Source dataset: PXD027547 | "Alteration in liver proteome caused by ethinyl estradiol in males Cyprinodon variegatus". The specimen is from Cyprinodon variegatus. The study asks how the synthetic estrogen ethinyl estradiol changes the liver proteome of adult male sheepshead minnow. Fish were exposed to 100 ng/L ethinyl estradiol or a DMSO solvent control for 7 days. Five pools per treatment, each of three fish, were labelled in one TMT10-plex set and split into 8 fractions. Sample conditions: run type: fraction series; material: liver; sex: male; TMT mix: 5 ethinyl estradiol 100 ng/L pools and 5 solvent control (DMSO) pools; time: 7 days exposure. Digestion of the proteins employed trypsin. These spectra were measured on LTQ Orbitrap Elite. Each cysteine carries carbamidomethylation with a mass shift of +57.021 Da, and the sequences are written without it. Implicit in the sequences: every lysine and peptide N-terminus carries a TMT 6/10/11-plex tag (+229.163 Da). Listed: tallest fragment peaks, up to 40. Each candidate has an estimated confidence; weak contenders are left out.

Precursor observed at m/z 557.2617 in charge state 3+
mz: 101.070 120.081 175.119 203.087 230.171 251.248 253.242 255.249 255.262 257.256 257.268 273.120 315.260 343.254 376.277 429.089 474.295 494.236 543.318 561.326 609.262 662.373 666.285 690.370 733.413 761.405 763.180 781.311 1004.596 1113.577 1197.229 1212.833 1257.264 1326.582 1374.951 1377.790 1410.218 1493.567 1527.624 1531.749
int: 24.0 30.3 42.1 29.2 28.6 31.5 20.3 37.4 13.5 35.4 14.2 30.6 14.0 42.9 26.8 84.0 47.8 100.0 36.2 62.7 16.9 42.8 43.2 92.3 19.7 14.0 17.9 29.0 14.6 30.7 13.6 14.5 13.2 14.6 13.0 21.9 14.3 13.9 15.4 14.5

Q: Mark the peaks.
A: 101.070 -> Q immonium, 120.081 -> F immonium, 175.119 -> y1, 230.171 -> intact tag, 273.120 -> y2-NH3, 315.260 -> a1, 343.254 -> b1, 474.295 -> b2, 494.236 -> y4, 543.318 -> b3-H2O, 561.326 -> b3, 609.262 -> y5, 662.373 -> a4, 666.285 -> y6, 690.370 -> b4, 733.413 -> a5, 761.405 -> b5, 781.311 -> y7

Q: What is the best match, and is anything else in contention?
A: LMSEAQDGN[Deamidated]GFDR (high)

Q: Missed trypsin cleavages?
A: Missed sites: 0.

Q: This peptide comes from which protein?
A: Peroxisomal carnitine O-octanoyltransferase (A0A3Q2C7X3), residues 493 to 505.